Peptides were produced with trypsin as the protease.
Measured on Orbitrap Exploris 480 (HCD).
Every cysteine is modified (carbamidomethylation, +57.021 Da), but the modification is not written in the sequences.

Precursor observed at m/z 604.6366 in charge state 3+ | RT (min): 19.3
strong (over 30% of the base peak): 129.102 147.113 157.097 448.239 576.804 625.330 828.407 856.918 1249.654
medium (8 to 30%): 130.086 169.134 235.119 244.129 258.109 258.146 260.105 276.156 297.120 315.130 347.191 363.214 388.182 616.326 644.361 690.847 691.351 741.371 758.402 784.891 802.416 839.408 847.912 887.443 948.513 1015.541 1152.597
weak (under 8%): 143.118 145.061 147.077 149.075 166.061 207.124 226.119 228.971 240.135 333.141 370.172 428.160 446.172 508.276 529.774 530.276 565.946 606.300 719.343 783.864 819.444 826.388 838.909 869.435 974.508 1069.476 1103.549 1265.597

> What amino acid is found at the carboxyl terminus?
K, lysine.

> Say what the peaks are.
y1 +K at 147.113 | y2 +E at 276.156 | y3 +A at 347.191 | y4 +T at 448.239 | y6 +PV at 644.361 | y7 +N at 758.402 | y8 +E at 887.443 | y9 +K at 1015.541 | y9++ at 508.276 | y10 +H at 1152.597 | y10++ at 576.804 | y11 +P at 1249.654 | y11++ at 625.330 | y12++ +M at 690.847 | y13++ +T at 741.371 | y14++ +S at 784.891 | y15++ +S at 828.407 | y16++ +G at 856.918 | b2 +VG at 157.097 | b3 +S at 244.129 | b12 at 1265.597 | y1-NH3 at 130.086 | y2-H2O at 258.146 | y8-H2O at 869.435 | y11-H2O++ at 616.326 | y16-H2O++ at 847.912 | b3-H2O at 226.119 | a2 at 129.102 | internal-GS at 145.061 | internal-PH-CO at 207.124 | internal-PH at 235.119 | internal-GSST at 333.141 | internal-PHK at 363.214 | internal-PHKEN at 606.300 | y12++ isotope at 691.351

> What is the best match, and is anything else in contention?
VGSSTMPHKENPVTAEK (99%)

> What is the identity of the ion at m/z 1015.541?
The ion at m/z 1015.541 is y9, corresponding to the last 9 residues (KENPVTAEK), charge 1+.

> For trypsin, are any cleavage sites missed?
Missed sites: 1, after K9.

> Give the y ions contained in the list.
y1, y2, y3, y4, y6, y7, y8, y9, y10, y11, y12, y13, y14, y15 and y16.

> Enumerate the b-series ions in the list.
b2, b3 and b12.